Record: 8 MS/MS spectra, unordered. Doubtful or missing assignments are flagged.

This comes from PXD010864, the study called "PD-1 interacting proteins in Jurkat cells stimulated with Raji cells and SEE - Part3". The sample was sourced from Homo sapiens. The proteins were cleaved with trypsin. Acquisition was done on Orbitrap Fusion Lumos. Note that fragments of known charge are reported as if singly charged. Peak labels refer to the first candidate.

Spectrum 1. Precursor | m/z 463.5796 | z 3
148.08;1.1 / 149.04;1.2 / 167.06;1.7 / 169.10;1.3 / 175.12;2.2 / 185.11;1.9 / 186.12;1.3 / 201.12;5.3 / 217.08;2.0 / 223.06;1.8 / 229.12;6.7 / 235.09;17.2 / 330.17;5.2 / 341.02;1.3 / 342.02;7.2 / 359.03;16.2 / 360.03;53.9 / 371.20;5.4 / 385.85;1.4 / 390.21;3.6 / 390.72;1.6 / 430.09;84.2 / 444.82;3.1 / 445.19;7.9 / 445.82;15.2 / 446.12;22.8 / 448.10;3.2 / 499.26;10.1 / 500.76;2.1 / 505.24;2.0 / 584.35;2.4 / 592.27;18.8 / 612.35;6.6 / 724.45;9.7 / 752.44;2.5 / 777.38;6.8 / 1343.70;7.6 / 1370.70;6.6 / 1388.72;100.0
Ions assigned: 1388.72 parent, 592.27 y5, 499.26 b4, 777.38 y6, 612.35 b5, 371.20 b3, 390.21 y3, 584.35 a5, 175.12 y1, 500.76 y8-H2O++, 505.24 y4, 390.72 b6-NH3++
Peptide candidates:
- RVDQLK(cam)SDQSR	0.40

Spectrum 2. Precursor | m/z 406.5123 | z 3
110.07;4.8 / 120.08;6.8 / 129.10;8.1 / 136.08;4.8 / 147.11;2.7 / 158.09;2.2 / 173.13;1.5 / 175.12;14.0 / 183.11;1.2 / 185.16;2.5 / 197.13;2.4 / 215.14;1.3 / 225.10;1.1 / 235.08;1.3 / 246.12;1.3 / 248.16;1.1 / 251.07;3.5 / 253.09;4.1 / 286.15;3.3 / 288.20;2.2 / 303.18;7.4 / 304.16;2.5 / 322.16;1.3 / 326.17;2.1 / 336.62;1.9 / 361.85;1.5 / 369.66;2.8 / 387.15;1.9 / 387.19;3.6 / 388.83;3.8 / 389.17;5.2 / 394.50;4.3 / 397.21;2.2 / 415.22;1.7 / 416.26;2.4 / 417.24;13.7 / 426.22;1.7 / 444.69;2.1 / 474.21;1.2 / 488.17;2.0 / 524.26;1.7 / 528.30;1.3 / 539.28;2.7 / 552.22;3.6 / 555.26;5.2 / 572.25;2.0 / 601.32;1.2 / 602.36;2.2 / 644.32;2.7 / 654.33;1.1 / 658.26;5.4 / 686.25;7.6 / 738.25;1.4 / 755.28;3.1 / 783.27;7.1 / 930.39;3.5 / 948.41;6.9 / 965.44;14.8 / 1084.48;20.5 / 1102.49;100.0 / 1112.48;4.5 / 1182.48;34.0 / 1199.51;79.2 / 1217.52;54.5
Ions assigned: 1102.49 y9, 1217.52 parent, 1084.48 y9-H2O, 965.44 y8, 175.12 y1, 417.24 y3, 783.27 b7-H2O, 948.41 y8-NH3, 110.07 imm H, 253.09 b2, 286.15 y2-H2O, 369.66 y6++, 304.16 y2, 158.09 y1-NH3, 235.08 b2-H2O, 474.21 y8-H2O++, 225.10 a2
Peptide candidates:
- DHNIPGELER plus a calcium ion in place of two protons (+37.947 Da), site not determined	0.90

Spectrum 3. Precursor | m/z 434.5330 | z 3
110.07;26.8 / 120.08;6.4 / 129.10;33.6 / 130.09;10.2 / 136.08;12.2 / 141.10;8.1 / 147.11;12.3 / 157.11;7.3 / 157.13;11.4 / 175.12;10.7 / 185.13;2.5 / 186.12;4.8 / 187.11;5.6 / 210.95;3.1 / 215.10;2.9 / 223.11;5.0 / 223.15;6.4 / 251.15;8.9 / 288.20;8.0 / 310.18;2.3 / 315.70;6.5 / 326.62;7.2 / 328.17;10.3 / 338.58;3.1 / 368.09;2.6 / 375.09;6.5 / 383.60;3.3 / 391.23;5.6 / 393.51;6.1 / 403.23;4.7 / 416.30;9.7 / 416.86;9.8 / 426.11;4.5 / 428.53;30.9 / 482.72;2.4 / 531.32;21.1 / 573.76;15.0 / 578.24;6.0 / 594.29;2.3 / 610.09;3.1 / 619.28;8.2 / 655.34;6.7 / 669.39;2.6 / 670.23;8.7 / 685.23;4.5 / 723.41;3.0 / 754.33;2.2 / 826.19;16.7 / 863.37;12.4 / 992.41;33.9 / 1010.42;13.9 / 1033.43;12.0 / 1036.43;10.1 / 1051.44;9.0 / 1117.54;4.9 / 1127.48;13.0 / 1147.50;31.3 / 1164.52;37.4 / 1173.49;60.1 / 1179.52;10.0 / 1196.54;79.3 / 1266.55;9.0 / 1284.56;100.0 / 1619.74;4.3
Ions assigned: 1164.52 y9, 992.41 b8, 129.10 y1-H2O, 1147.50 y9-NH3, 428.53 parent-H2O+++, 110.07 imm H, 573.76 y9-H2O++, 863.37 b7, 147.11 y1, 136.08 imm Y, 1033.43 y8-H2O, 130.09 y1-NH3, 1051.44 y8, 251.15 b2, 223.15 a2, 578.24 b9++, 310.18 y2
Peptide candidates:
- HLGYKPEEYK + a calcium ion in place of two protons (+37.947 Da) (site open)	0.90

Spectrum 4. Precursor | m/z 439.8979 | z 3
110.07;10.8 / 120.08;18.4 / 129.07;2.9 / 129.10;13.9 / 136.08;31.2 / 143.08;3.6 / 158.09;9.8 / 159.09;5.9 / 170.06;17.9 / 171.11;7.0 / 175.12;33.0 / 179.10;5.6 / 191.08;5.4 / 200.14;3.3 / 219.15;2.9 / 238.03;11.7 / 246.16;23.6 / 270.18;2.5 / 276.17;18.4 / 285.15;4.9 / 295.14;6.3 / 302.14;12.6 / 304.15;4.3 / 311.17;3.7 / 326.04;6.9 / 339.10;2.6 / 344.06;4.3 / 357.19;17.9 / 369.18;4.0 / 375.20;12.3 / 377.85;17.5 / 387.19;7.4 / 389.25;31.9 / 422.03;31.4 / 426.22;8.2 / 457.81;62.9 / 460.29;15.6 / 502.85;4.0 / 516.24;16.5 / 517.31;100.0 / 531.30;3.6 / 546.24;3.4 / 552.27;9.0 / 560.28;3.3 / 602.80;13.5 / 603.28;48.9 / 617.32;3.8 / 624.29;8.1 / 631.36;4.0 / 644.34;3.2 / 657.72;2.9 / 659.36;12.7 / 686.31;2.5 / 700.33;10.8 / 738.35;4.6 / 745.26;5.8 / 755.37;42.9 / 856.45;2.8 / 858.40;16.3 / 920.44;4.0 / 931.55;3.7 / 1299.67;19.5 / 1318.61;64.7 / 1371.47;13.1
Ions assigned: 175.12 y1, 120.08 imm F, 516.24 y4, 602.80 y10++, 158.09 y1-NH3, 387.19 y6-H2O++, 171.11 b2, 285.15 b3, 920.44 y7, 644.34 y5
Peptide candidates:
- LGNIEFKPES(fo)R	0.40

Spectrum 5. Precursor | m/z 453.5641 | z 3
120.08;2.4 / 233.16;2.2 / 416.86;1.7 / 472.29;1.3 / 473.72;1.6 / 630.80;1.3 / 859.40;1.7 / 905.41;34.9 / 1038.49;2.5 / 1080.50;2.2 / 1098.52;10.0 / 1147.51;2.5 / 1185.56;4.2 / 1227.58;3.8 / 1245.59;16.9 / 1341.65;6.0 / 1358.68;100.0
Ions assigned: 1358.68 parent, 1245.59 y10, 1098.52 y9, 1227.58 y10-H2O, 120.08 imm F, 233.16 a2, 1080.50 y9-H2O, 472.29 y4
Peptide candidates:
- LFLAEFQSIPR + a calcium ion in place of two protons (+37.947 Da) (site open)	0.40

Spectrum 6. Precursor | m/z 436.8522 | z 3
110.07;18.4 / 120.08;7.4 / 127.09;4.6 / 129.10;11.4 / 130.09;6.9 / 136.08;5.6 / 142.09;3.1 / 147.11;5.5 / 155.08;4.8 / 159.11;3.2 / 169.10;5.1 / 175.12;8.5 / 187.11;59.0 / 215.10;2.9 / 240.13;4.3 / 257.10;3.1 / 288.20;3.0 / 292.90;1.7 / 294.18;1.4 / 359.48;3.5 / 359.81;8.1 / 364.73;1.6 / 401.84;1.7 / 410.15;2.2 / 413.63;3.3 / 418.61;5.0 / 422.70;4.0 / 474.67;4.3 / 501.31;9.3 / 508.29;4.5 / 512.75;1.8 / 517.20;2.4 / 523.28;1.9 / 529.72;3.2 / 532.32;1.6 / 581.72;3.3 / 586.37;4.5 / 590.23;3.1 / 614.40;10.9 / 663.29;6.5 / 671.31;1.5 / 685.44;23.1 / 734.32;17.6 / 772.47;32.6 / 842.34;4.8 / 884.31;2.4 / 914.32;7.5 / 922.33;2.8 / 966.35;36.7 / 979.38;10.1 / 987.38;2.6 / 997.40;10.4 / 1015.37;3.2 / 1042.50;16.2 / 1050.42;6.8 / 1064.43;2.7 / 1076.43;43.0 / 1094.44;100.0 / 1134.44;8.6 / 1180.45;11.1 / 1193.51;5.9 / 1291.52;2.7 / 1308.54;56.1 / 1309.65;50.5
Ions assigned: 1094.44 y9, 187.11 a2, 1308.54 parent, 1076.43 y9-H2O, 129.10 y1-H2O, 997.40 y8, 979.38 y8-H2O, 914.32 b8, 120.08 imm F, 130.09 y1-NH3, 1193.51 y10, 136.08 imm Y, 147.11 y1, 1015.37 b9, 215.10 b2, 987.38 a9, 294.18 y2
Peptide candidates:
- DVPAYSQDTFK with a calcium ion in place of two protons (+37.947 Da) (unlocalised)	0.90

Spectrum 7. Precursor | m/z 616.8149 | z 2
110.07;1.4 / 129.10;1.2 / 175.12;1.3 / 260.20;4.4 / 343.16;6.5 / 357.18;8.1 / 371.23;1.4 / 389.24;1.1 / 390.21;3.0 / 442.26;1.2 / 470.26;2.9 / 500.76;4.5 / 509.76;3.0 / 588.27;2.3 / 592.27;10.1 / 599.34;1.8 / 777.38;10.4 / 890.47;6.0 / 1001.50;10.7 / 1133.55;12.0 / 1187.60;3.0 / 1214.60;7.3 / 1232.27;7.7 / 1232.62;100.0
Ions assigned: 1232.62 parent, 1133.55 y9, 1001.50 y8-NH3, 777.38 y6, 592.27 y5, 357.18 DQL internal, 343.16 b3, 890.47 y7, 500.76 y8-H2O++, 390.21 y3, 509.76 y8++, 175.12 y1
Peptide candidates:
- VDQLK(cam)SDQSR	0.90

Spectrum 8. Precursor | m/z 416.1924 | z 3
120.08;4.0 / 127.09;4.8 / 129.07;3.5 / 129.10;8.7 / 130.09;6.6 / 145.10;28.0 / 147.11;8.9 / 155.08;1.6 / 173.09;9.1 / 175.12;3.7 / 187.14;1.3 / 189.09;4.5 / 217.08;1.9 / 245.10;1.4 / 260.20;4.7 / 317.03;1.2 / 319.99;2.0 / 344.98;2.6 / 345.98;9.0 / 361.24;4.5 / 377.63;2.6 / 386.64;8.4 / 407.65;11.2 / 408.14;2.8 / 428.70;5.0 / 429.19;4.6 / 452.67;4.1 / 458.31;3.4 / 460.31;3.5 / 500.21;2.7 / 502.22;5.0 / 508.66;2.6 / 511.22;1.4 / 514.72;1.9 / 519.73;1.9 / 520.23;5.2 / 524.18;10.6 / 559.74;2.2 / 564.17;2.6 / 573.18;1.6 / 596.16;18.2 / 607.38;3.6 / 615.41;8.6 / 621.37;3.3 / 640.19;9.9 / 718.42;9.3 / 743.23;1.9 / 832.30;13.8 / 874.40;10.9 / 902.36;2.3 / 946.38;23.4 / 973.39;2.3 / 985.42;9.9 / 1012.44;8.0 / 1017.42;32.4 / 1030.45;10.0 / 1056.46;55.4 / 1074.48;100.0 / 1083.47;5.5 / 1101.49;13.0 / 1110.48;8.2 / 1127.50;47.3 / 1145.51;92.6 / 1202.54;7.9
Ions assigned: 1074.48 y9, 1145.51 y10, 1056.46 y9-H2O, 1127.50 y10-H2O, 145.10 a2, 874.40 y7, 640.19 b6, 985.42 y8-H2O, 173.09 b2, 147.11 y1, 129.10 y1-H2O, 130.09 y1-NH3, 502.22 y8++, 428.70 y7-H2O++, 260.20 y2, 429.19 y7-NH3++, 361.24 y3, 120.08 imm F, 607.38 y5, 460.31 y4, 155.08 b2-H2O
Peptide candidates:
- TAAENDFVTLK, carrying a calcium ion in place of two protons (+37.947 Da) at an undetermined site	0.90